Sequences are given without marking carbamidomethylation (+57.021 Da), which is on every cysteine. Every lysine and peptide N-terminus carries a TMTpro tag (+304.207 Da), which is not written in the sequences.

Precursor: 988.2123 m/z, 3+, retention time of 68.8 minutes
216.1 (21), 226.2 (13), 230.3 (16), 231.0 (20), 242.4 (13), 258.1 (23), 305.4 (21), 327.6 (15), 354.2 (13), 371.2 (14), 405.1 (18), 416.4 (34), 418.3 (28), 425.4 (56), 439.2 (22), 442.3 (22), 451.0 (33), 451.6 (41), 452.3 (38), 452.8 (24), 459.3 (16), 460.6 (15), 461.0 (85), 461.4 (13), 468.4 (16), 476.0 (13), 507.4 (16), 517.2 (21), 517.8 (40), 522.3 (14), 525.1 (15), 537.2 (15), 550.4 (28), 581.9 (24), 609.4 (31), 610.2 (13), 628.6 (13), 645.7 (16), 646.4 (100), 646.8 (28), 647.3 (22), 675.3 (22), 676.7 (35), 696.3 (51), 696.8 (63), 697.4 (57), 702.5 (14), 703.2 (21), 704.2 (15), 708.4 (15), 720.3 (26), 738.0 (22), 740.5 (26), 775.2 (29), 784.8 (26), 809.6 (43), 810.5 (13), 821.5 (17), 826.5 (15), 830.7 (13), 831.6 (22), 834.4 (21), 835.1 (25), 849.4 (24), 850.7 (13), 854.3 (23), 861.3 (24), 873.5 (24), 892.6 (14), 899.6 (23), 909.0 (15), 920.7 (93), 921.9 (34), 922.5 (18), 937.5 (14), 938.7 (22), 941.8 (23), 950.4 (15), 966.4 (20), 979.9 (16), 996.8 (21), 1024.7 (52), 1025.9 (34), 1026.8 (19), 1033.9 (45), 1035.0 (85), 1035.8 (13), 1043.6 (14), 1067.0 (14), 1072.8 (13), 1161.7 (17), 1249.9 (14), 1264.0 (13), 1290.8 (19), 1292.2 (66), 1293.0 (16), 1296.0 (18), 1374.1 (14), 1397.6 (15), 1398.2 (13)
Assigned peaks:
mz,ion
451.6,y(1)
522.3,y(2)
609.4,y(3)
696.3,y(4)
809.6,y(5)
937.5,y(6)
1024.7,y(7)
1296.0,y(10)
418.3,b(1)
849.4,b(5)
920.7,b(6)
1033.9,b(7)
1161.7,b(8)
1290.8,b(9)
831.6,b(5)-H2O
702.5,b(4)-H2O or b(10)²⁺
610.2,y(3) M+1
810.5,y(5) M+1
1025.9,y(7) M+1
Match: LNTSEALQELYTGTISQISSAK [very high, 99%]
Mods: only the fixed ones | Monoisotopic mass: 2961.6156 Da | Organism: Mus musculus | Stretches of unproven order: N2-E5, L10-T12, G13-I15

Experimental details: Species: Mus musculus. Sample conditions: material: cerebellum; tmt mix: wild type and Fmr1 knockout. Enzyme used for proteolysis: trypsin. Tandem mass spectra were obtained on Orbitrap Eclipse by means of HCD fragmentation. Fragments were measured at unit resolution, so match them within 0.5 m/z.